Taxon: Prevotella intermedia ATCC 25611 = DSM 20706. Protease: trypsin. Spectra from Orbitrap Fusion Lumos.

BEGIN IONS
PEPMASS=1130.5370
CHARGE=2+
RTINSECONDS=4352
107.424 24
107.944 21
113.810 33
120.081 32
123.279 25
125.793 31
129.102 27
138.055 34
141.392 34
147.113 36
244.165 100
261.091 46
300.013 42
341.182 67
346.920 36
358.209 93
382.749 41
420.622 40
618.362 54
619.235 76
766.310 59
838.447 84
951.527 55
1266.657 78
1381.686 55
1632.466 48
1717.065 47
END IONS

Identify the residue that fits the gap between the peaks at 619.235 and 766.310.
gap=147.075; residue=phenylalanine (F); residue mass=147.068

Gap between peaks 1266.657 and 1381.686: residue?
They sit 115.029 apart, and that matches aspartate (D) (residue mass 115.027).

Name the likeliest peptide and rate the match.
1) (ac)-AM(ox)TQEFIDEWLGYFINPK - strong, 85%

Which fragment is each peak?
120.081 imm. F; 129.102 y(1)-H2O; 147.113 y(1); 244.165 y(2); 261.091 b(2); 341.182 y(3)-NH3; 358.209 y(3); 618.362 y(5); 619.235 b(5); 766.310 b(6); 838.447 y(7); 951.527 y(8); 1266.657 y(10); 1381.686 y(11)